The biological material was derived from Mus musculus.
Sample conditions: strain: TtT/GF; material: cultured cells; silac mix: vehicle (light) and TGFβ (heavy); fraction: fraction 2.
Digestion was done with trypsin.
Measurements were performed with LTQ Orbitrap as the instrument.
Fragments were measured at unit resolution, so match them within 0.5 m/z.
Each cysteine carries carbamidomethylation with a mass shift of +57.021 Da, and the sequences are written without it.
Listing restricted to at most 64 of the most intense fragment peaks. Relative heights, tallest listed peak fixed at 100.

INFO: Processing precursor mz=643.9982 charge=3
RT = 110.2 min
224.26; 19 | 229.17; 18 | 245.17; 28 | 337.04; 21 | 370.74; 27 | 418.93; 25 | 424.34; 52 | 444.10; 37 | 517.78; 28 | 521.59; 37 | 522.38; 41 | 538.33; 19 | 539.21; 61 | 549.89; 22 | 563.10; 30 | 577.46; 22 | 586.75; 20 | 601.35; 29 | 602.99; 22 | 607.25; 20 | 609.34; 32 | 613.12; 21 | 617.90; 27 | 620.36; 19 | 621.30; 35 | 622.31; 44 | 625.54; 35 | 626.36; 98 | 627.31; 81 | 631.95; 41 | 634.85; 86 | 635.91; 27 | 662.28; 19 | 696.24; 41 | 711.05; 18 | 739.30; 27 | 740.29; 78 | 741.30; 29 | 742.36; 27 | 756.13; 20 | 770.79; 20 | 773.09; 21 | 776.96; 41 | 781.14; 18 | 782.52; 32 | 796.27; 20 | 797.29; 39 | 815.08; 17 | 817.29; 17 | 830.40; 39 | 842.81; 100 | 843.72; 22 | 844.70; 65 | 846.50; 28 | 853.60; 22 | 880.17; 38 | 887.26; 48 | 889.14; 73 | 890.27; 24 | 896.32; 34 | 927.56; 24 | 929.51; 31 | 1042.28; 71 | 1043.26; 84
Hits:
  QAAPCVLFFDELDSIAK[Label:13C(6)] (0.99)
Theoretical neutral mass: 1928.9649 Da | Matched intensity: 31% | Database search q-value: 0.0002 | Organism: Mus musculus | Observed mass: 1928.973 Da
Fragment matches: {"y2": 224.26, "y3": 337.04, "y4": 424.34, "b8++": 444.10, "b9++": 517.78, "y9++": 522.38, "y5": 539.21, "b12++": 696.24, "b7": 740.29, "b7 M+1": 741.30, "b14++": 797.29, "y14++": 830.40, "b8": 887.26, "b16++": 889.14, "y8": 896.32, "y9": 1043.26}